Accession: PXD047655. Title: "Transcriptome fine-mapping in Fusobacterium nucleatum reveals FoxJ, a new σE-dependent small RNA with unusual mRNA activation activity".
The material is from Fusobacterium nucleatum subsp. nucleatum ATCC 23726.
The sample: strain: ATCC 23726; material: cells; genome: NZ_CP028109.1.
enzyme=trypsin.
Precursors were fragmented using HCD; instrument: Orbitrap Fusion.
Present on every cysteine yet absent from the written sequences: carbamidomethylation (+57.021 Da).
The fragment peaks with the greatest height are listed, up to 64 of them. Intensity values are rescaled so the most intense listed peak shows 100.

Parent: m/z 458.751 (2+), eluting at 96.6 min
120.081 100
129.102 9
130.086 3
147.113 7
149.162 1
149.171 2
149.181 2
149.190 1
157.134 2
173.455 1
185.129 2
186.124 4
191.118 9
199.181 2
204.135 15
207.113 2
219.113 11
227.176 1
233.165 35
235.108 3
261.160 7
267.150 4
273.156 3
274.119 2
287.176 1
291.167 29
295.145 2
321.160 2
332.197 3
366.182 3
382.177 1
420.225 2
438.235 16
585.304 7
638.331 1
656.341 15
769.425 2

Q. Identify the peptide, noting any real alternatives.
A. FLAFFSGK (firm, 99%)

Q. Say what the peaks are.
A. [(147.113, "y1+"), (204.135, "y2+"), (291.167, "y3+"), (438.235, "y4+"), (585.304, "y5+"), (656.341, "y6+"), (769.425, "y7+"), (261.160, "b2+"), (332.197, "b3+"), (129.102, "y1-H2O+"), (130.086, "y1-NH3+"), (186.124, "y2-H2O+"), (273.156, "y3-H2O+"), (420.225, "y4-H2O+"), (638.331, "y6-H2O+"), (233.165, "a2+"), (157.134, "internal-LA-CO"), (185.129, "internal-LA"), (191.118, "internal-AF-CO"), (207.113, "internal-FS-CO"), (219.113, "internal-AF"), (235.108, "internal-FS"), (267.150, "internal-FF-CO"), (295.145, "internal-FF"), (366.182, "internal-AFF"), (382.177, "internal-FFS"), (120.081, "immonium F")]